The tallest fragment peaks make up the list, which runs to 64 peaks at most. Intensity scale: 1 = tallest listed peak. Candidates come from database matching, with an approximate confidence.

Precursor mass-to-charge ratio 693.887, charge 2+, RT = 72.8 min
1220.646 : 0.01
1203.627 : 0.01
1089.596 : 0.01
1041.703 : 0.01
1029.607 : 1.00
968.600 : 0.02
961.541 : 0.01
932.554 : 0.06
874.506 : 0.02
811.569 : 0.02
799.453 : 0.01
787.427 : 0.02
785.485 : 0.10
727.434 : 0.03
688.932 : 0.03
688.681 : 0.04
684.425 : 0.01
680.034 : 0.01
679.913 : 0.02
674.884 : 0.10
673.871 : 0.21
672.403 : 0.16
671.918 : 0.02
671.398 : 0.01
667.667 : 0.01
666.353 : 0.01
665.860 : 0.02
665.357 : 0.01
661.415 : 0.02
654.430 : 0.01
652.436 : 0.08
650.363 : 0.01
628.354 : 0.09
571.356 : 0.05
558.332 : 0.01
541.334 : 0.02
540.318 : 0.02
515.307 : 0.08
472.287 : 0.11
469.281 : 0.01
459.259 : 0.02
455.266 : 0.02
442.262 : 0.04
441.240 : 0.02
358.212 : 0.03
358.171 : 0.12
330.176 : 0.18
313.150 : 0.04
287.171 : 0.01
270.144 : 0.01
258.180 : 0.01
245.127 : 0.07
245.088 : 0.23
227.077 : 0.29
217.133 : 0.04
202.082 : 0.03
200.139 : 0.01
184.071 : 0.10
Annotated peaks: 472.287 [y4]; 571.356 [y5 +V]; 672.403 [y6 +T]; 785.485 [y7 +I]; 932.554 [y8 +F]; 1029.607 [y9 +P]; 515.307 [y9++]; 245.088 [b2 +(+43.01)-SN]; 358.171 [b3 +I]; 245.127 [y2-NH3]; 227.077 [b2-H2O]; 330.176 [a3]; 358.212 [int IPF]; 459.259 [int PFIT]; 558.332 [int PFITV]
Proposed sequence: (+43.01)-SNIPFITVPLSR (prob. 99%)
Elemental formula: C63H103N17O18 | Intensity explained: 66% | Protein match: Delta-1-pyrroline-5-carboxylate synthase (ALDH18A1, P54886) | Residues: 44-55 | Measured neutral mass: 1385.759 Da

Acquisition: The biological material was derived from Homo sapiens. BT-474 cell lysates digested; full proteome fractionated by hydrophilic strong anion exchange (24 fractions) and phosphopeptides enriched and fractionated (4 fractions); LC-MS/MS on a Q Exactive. Sample conditions: strain: BT-474; material: cultured breast cancer cells; extract: full proteome, hydrophilic strong anion exchange fractionation; fraction: 1. For these spectra the fragmentation method was HCD.